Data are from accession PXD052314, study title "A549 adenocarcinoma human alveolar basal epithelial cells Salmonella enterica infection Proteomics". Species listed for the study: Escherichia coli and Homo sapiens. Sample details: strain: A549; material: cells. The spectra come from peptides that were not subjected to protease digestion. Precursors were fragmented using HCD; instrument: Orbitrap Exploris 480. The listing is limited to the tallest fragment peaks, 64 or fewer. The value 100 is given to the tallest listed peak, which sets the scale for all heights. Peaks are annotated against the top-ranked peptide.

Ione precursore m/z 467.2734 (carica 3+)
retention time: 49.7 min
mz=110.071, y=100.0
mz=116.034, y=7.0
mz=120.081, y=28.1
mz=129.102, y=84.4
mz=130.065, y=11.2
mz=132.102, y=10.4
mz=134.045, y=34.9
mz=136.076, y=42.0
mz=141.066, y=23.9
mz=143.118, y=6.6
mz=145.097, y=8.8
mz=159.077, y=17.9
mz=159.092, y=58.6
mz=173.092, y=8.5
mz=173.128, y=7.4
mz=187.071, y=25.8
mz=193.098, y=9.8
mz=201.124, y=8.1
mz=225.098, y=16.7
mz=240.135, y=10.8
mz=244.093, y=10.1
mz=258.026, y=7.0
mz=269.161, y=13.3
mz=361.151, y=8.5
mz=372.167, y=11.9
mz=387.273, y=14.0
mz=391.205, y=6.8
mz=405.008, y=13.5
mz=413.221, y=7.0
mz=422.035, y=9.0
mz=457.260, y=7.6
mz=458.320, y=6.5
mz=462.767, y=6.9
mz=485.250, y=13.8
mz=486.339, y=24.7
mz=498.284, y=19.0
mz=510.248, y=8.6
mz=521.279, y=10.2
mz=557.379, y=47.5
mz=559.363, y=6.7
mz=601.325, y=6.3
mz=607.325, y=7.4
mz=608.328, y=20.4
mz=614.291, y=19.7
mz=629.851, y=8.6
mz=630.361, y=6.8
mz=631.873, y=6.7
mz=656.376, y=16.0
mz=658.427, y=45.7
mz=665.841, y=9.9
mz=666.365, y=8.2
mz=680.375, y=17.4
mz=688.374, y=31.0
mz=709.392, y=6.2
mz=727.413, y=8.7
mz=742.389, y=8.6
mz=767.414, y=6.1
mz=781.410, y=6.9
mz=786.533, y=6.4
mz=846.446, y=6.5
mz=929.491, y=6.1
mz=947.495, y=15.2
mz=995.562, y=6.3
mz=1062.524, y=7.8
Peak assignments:
  110.071 imm. H
  120.081 imm. F
  225.098 b2
  372.167 b3
  387.273 y3
  413.221 b7-H2O^2
  457.260 a4
  485.250 b4
  486.339 y4
  557.379 y5
  614.291 b5
  631.873 y11^2
  658.427 y6
  742.389 b6
  786.533 y7
Proposed peptide: HSFLEKTAVLRV, probability 99%
Chemical formula: C64H106N18O17
Monoisotopic mass: 1398.7983 Da
Mass error: +0.0 ppm
Intensity explained: 34%
Bond coverage: 9 of 11
Protein match: Rho guanine nucleotide exchange factor 1 (ARHGEF1, Q92888)
Protein positions: 101-112
Precursor neutral mass: 1398.798 Da